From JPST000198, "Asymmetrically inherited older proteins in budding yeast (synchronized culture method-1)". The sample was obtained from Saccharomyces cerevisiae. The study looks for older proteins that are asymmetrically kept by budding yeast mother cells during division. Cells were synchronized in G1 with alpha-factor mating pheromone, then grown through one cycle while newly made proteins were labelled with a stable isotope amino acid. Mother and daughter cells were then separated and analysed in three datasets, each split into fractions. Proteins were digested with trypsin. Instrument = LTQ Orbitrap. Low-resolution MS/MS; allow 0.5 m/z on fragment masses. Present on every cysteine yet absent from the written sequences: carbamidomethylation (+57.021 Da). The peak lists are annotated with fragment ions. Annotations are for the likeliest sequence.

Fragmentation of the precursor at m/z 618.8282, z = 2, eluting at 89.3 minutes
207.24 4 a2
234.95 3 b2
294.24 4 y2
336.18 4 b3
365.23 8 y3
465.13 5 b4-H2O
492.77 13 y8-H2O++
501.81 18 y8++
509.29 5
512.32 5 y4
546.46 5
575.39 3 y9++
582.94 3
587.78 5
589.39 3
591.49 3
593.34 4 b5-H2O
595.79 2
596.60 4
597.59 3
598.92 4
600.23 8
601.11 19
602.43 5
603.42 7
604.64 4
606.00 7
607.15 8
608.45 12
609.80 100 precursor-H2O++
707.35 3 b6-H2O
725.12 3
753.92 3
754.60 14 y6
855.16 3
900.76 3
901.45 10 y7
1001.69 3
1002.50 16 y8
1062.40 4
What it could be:
1. SFTFQNFALR[Label:13C(6)] (confidence 99%)
Modifications: a heavy SILAC label on R10 | Calculated monoisotopic mass: 1235.6394 Da | Mass error: +1.9 ppm | Cleavages seen: 7 of 9 | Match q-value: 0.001 | From protein: Essential for maintenance of the cell wall protein 1 (EMW1, P42842) | Species: Saccharomyces cerevisiae | Precursor neutral mass: 1235.642 Da